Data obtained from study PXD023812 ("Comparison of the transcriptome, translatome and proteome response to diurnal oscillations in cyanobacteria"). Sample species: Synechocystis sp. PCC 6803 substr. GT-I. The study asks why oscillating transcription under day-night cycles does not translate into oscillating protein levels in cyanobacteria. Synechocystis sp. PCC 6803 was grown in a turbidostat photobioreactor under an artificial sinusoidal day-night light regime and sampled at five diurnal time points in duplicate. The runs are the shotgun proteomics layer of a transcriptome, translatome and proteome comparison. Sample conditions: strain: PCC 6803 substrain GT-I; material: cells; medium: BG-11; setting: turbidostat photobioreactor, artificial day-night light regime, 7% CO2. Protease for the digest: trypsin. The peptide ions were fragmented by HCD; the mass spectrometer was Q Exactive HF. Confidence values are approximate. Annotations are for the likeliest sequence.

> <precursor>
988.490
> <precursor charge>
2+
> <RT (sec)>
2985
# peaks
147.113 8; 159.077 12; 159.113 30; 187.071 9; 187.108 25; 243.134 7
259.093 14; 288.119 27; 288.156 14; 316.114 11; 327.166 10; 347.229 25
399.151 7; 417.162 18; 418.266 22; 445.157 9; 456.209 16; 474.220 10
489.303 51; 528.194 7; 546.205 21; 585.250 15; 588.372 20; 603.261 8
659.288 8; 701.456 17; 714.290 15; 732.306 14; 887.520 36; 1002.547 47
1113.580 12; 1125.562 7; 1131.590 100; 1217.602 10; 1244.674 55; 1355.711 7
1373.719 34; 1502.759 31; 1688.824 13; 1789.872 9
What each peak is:
mz,ion
147.113,y1
159.077,int(TG)
159.113,a2
187.071,int(GE)
187.108,b2
243.134,int(EI)
259.093,int(EE)
288.119,int(TGE)
288.156,b3
316.114,int(GEE)
327.166,b4-H2O
347.229,y3
417.162,int(TGEE)
418.266,y4
445.157,int(GEEE)
456.209,b5-H2O
474.220,b5
489.303,y5
585.250,b6-H2O
588.372,y6
603.261,b6
701.456,y7
714.290,b7-H2O
732.306,b7
887.520,y9
1002.547,y10
1113.580,y11-H2O
1131.590,y11
1244.674,y12
1355.711,y13-H2O
1373.719,y13
1502.759,y14
1688.824,y16
1789.872,y17
Ranking: {"SVTGEEEIEDGELVAASIK": "very strong"}
Mods: none | Chemical formula: C83H138N20O35 | Calculated mass: 1974.9633 Da | Share of listed intensity explained: 93% | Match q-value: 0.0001 | Protein: Transcription regulator LexA (lexA, P73722) | Residues: 134-152 | Taxon: Synechocystis sp. | Measured neutral mass: 1974.965 Da | Order not shown by the fragments: S1-V2, G4-E5, G11-E12, S17-I18